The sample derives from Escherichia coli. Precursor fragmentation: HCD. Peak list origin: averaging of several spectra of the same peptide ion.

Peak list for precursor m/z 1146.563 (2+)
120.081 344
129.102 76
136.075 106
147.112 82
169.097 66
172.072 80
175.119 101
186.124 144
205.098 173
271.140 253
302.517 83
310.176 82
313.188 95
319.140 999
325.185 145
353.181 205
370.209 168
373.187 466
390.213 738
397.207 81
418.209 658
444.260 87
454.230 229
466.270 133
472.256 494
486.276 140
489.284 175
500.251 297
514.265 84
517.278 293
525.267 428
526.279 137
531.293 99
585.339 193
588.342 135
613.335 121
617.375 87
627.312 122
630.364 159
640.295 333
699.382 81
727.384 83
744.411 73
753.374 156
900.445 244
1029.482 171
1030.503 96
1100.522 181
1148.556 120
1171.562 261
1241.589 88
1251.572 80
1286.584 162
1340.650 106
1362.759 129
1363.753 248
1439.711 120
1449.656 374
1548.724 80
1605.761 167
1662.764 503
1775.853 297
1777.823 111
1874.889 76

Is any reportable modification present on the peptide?
No, none to report.

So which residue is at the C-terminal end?
K, that is, lysine.

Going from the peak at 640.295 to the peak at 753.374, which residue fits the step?
Between the peaks lies a gap of 113.079, matching leucine or isoleucine (L/I), for which the residue mass is 113.084.

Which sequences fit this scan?
FGNVVLGGVYDAAEFLDAGSYK [confident, 99%]

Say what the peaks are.
147.11 (y(1)) | 310.18 (y(2)) | 397.21 (y(3)) | 454.23 (y(4)) | 525.27 (y(5)) | 640.30 (y(6)) | 753.37 (y(7)) | 900.45 (y(8)) | 1029.48 (y(9)) | 1100.52 (y(10)) | 1171.56 (y(11)) | 1286.58 (y(12)) | 1449.66 (y(13)) | 1548.72 (y(14)) | 1605.76 (y(15)) | 1662.76 (y(16)) | 1775.85 (y(17)) | 205.10 (b(2)) | 319.14 (b(3)) | 418.21 (b(4)) | 517.28 (b(5)) | 630.36 (b(6)) | 744.41 (b(8)) | 129.10 (y(1)-H2O) | 500.25 (b(5)-NH3) | 613.34 (b(6)-NH3) | 727.38 (b(8)-NH3) | 390.21 (a(4)) | 489.28 (a(5)) | 172.07 (internal GN) | 271.14 (internal GNV) | 313.19 (internal NVV) | 370.21 (internal GNVV) | 120.08 (imm F) | 136.08 (imm Y) | 526.28 (y(5) M+1)

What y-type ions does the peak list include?
y1, y2, y3, y4, y5, y6, y7, y8, y9, y10, y11, y12, y13, y14, y15, y16 and y17.